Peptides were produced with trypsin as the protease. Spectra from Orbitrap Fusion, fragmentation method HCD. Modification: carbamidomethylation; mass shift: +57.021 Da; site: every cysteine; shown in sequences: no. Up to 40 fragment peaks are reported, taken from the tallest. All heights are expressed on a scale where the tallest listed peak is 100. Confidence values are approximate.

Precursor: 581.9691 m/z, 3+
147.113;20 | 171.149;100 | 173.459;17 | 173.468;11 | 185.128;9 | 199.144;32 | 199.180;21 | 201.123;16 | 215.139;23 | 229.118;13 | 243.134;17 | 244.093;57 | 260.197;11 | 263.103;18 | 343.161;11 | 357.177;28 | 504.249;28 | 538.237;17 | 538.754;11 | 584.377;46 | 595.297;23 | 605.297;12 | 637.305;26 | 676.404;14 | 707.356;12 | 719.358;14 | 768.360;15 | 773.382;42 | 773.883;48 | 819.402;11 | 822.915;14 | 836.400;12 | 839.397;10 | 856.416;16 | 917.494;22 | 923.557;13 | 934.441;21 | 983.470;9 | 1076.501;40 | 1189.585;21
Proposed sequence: VVDQIIGYHSEDQLK
Estimated probability: 0.99
Mods: none
Formula: C77H122N20O26
Precursor mass error: +0.9 ppm
Explained intensity: 57%
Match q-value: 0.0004
Neutral mass: 1742.885 Da
Order not fixed by the main ion series: D3-I5, G7-Y8, S10-Q13
Fragment assignments:
147.113  y1
171.149  a2
199.144  b2
244.093  int DQ
260.197  y2
343.161  int VDQ
357.177  int DQI
538.754  y9++
595.297  y10++
707.356  y12-NH3++
719.358  y6
773.382  y13++
773.883  y13++ 13C
822.915  y14++
839.397  y7-NH3
856.416  y7
1076.501  y9
1189.585  y10